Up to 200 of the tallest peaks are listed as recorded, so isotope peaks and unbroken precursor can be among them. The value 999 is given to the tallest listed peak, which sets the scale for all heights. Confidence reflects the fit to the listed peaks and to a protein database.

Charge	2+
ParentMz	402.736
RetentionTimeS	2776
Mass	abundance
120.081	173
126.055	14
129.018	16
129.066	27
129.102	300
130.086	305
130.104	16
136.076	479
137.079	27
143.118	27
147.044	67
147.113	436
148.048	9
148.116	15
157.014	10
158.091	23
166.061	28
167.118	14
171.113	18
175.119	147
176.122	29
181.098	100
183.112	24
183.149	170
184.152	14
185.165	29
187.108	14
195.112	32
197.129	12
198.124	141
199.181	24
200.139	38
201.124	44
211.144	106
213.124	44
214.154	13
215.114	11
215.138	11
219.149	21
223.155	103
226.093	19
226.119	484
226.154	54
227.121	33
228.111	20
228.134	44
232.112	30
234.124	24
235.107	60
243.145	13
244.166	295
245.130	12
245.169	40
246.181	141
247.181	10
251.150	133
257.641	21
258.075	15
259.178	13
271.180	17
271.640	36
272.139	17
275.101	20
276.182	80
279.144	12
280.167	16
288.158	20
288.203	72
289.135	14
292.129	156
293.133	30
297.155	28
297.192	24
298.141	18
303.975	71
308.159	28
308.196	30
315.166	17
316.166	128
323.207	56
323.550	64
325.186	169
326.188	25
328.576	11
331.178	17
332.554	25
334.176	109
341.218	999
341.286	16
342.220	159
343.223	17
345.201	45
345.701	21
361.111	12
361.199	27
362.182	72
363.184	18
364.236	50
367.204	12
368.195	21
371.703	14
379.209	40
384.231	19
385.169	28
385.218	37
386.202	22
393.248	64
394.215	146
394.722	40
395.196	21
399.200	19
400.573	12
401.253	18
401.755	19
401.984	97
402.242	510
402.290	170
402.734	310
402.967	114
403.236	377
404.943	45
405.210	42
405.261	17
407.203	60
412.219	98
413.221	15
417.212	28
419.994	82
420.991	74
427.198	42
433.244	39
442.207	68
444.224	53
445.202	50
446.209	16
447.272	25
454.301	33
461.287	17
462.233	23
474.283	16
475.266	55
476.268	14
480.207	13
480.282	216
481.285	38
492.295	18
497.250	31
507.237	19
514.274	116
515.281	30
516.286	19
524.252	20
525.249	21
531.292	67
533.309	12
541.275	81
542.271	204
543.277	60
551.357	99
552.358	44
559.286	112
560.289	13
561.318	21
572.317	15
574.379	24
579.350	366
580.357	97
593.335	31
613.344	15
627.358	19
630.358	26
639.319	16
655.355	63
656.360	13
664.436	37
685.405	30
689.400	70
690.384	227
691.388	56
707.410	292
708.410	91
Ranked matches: {"PQSVFVK": "60%", "QPSVFVK": "5%"}
Observed mass: 803.457 Da
Peak annotations (first sequence): 120.081 -> imm F; 129.102 -> y1-H2O; 130.086 -> y1-NH3; 130.104 -> y1-H2O M+1; 147.113 -> y1; 148.116 -> y1 M+1; 198.124 -> a2; 226.119 -> b2; 227.121 -> b2 M+1; 246.181 -> y2; 297.155 -> int QSV-H2O; 315.166 -> int QSV; 316.166 -> int SVF-H2O; 334.176 -> int SVF; 345.201 -> y6-H2O^2+; 345.701 -> y6-H2O^2+ M+1; 393.248 -> y3; 395.196 -> b4-NH3; 402.734 -> parent^2+; 412.219 -> b4; 413.221 -> b4 M+1; 433.244 -> int SVFV; 462.233 -> int QSVF; 531.292 -> a5; 541.275 -> b5-H2O; 559.286 -> b5; 560.289 -> b5 M+1; 579.350 -> y5; 580.357 -> y5 M+1; 689.400 -> y6-H2O; 690.384 -> y6-NH3; 691.388 -> y6-NH3 M+1; 707.410 -> y6; 708.410 -> y6 M+1
Looks chimeric with: YQIHIPLPPK (3+), giving 244.166 -> y2; 292.129 -> b2; 341.218 -> y3; 405.210 -> b3; 454.301 -> y4; 542.271 -> b4; 551.357 -> y5; 655.355 -> b5; 664.436 -> y6

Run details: This sample is of Homo sapiens origin. Recorded for this sample: strain: RD cell line; EV-A71 strain H; material: cells; medium: DMEM with 2% FBS; treatment: EV-A71 infection + Pien Tze Huang; dose: 20 µg/mL Pien Tze Huang; MOI 0.01; time: 24 h. Digested with trypsin. The instrument was Q Exactive HF, and the fragmentation method was HCD.